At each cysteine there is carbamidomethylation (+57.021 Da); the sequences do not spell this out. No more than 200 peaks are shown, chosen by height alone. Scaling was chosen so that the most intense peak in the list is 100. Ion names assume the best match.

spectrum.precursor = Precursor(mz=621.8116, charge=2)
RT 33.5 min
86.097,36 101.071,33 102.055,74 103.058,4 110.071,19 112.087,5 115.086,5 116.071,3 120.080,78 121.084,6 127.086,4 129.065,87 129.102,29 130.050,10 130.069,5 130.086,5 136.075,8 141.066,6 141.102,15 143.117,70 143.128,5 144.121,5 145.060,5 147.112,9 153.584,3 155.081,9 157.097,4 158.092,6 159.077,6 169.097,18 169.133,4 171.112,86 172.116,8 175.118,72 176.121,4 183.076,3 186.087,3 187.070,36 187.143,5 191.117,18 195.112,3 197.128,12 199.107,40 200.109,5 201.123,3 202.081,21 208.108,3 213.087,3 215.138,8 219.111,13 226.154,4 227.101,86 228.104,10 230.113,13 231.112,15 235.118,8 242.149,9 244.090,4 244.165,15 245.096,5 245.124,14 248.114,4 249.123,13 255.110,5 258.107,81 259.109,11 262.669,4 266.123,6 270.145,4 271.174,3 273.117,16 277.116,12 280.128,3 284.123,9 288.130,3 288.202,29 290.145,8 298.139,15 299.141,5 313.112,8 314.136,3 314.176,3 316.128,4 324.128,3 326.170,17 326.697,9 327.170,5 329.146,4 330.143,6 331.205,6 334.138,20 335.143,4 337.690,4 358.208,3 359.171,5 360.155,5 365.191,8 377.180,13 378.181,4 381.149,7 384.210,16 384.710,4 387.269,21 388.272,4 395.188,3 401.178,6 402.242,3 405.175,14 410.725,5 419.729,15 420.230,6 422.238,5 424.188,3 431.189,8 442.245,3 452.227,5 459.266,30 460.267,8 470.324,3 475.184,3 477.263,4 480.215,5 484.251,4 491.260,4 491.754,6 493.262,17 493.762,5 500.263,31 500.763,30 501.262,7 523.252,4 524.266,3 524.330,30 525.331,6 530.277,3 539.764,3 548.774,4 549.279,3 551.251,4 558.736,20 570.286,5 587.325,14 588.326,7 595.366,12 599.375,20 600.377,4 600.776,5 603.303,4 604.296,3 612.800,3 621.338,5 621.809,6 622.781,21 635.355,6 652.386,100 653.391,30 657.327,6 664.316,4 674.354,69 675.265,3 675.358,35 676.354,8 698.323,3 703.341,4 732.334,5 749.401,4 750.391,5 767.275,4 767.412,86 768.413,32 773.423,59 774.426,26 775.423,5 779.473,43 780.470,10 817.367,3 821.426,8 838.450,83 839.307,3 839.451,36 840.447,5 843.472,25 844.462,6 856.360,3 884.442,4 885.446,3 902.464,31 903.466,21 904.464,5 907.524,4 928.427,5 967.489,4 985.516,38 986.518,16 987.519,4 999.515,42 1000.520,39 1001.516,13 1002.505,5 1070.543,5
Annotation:
imm(L/I): 86.10
a2: 101.07
imm(E): 102.06
imm(E) isotope: 103.06
imm(H): 110.07
imm(R-NH3): 112.09
imm(F): 120.08
imm(F) isotope: 121.08
b2: 129.07
b2 isotope: 130.07
y1-NH3: 158.09
GE-CO internal: 159.08
y1: 175.12
y1 isotope: 176.12
GE internal: 187.07
FA-CO internal: 191.12
FA internal: 219.11
a3: 230.11
ADG internal: 244.09
EF-CO internal: 249.12
b3: 258.11
EF-H2O internal: 259.11
GAH internal: 266.12
y2-NH3: 271.17
EF internal: 277.12
y2: 288.20
GEF-H2O internal: 316.13
y6++: 326.70
GEF internal: 334.14
GEF internal isotope: 335.14
GAHV internal: 365.19
a4: 377.18
a4 isotope: 378.18
DGAH internal: 381.15
y7++: 384.21
y7++ isotope: 384.71
y3: 387.27
y3 isotope: 388.27
b4: 405.18
y8-H2O++: 410.73
y8++: 419.73
y8++ isotope: 420.23
y9++: 493.26
y9++ isotope: 493.76
y4: 524.33
y4 isotope: 525.33
y10-H2O++: 548.77
y10-H2O++ isotope: 549.28
y5: 595.37
parent++: 621.81
y6-NH3: 635.36
y6: 652.39
y6 isotope: 653.39
y7-H2O: 749.40
y7-NH3: 750.39
y7: 767.41
y7 isotope: 768.41
y8-NH3: 821.43
y8: 838.45
y8 isotope: 839.45
y8 2nd isotope: 840.45
b9: 856.36
y9: 985.52
y9 isotope: 986.52
y9 2nd isotope: 987.52
Putative peptide: AGEFADGAHVLR (prob. 99%)
Monoisotopic mass: 1241.6153 Da
Explained intensity: 47%
Bond coverage: 10 of 11
Protein: Glutamine--tRNA ligase (glnS, A0A0K2GIC4)
Residues: 166-177
Protein's organism: Nitrospira moscoviensis
Order not fixed by the main ion series: A1-G2
Looks chimeric with: GIAPEVSQGAGVR (2+), giving b2 171.11, b3 242.15, y3 331.21, y4 402.24, y5 459.27, y6 587.33, y7 674.35, y8 773.42, y9 902.46, y10 999.52

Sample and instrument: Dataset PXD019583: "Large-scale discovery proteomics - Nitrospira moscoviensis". Sampled organism(s): Nitrospira moscoviensis. Conditions of this sample: run type: fraction series; strain: M-1; genome: NZ_CP011801.1; material: cells; medium: NOB mineral salts medium with nitrite; setting: membrane bioreactor, steady state; extract: soluble protein fraction, high pH reversed-phase fractionated; fraction: high pH fraction 3. The protease here was trypsin. Spectra from Q Exactive.